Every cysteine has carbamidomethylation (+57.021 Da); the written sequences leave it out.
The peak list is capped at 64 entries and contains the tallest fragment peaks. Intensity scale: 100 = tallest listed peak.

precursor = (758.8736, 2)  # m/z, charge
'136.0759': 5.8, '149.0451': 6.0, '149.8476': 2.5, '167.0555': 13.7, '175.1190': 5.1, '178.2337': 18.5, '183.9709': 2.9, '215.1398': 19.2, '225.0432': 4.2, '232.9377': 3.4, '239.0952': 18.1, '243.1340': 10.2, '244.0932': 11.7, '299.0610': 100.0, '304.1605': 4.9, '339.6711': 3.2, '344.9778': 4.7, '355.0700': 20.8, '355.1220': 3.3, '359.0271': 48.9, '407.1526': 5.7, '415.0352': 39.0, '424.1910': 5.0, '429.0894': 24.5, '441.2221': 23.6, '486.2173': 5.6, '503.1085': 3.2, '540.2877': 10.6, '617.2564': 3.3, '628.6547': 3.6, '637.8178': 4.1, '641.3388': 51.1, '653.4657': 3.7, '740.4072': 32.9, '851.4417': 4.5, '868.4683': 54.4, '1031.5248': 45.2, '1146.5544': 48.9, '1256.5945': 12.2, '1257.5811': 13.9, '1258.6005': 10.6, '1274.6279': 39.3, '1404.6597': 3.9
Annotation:
| m/z | ion |
|---|---|
| 175.1190 | y1 +R |
| 304.1605 | y2 +E |
| 441.2221 | y3 +H |
| 540.2877 | y4 +V |
| 641.3388 | y5 +T |
| 740.4072 | y6 +V |
| 868.4683 | y7 +Q |
| 1031.5248 | y8 +Y |
| 1146.5544 | y9 +D |
| 1274.6279 | y10 +Q |
| 637.8178 | y10(2+) |
| 243.1340 | b2 +LE |
| 486.2173 | b4 +QD |
| 424.1910 | y3-NH3 |
| 851.4417 | y7-NH3 |
| 1256.5945 | y10-H2O |
| 1257.5811 | y10-NH3 |
| 215.1398 | a2 |
| 244.0932 | QD internal |
| 136.0759 | immonium Y |
Match: LEQDYQVTVHER (0.99)
PTMs: none
Elemental formula: C65H101N19O23
Precursor error: +0.6 ppm
Matched intensity: 54%
Backbone bonds with an ion: 10 of 11
Source protein: Vacuolar protein sorting-associated protein 13 (LOC113507727, A0A7E5X254)
Taxon: Trichoplusia ni
Residues whose order the peaks leave open: L1-E2

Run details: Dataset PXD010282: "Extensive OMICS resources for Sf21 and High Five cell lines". The study's record names Spodoptera frugiperda and Trichoplusia ni. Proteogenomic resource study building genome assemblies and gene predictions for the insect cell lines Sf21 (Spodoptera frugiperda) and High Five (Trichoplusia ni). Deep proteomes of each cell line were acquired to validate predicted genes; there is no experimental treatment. Digest: trypsin. Multiply charged fragments may be listed at their singly charged m/z, since the data were charge-deconvoluted.